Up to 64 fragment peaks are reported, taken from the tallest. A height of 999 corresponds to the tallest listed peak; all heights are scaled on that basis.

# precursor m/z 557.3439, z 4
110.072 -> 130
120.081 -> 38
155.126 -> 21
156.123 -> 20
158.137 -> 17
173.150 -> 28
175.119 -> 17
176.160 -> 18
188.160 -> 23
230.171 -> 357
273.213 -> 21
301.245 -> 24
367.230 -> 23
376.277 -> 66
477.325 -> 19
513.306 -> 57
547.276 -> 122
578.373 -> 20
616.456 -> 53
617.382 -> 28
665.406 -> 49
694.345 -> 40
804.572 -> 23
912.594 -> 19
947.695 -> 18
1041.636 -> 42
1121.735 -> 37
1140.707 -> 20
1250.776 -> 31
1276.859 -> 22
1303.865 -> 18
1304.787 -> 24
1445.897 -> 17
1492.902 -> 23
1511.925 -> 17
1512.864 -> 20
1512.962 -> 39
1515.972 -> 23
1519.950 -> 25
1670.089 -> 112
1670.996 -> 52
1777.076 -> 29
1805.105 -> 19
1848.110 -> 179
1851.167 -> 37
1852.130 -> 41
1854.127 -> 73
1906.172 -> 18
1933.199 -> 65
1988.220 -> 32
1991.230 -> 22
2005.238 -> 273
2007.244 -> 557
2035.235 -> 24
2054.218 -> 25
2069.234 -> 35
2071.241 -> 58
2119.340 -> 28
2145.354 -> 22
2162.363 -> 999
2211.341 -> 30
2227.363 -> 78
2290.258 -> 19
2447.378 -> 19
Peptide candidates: {"(tmt)-M(ox)K(tmt)IEEVK(tmt)STTK(tmt)": "90%"}
Chemical formula: C87[13C]16H180N18[15N]4O28S | Calculated mass: 2225.3476 Da | Intensity explained: 15% | Species: Homo sapiens | Measured neutral mass: 2225.346 Da | Order not fixed by the main ion series: M1-K2, I3-E4, V6-K7
Marked peaks: whole tag at 230.17, y1+ at 376.28, y2+ at 477.33, y3+ at 578.37, y4+ at 665.41, b4-CH4SO+ at 912.59, b5-CH4SO+ at 1041.64, y6+ at 1121.74, b6-CH4SO+ at 1140.71, y7+ at 1250.78, y9+ at 1492.90

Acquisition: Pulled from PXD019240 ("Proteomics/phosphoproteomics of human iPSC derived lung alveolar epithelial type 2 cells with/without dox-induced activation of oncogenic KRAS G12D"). Organism(s): Homo sapiens. Experimental condition: strain: iPSC line with NKX2-1 GFP and SFTPC tdTomato reporters; material: iPSC-derived alveolar epithelial type 2 cells; genotype: doxycycline-inducible KRAS G12D in AAVS1; extract: whole proteome; tmt mix: doxycycline vs vehicle. The protease here was trypsin. Instrument: Q Exactive HF-X. Charge deconvolution was applied to those fragments whose charge was readable.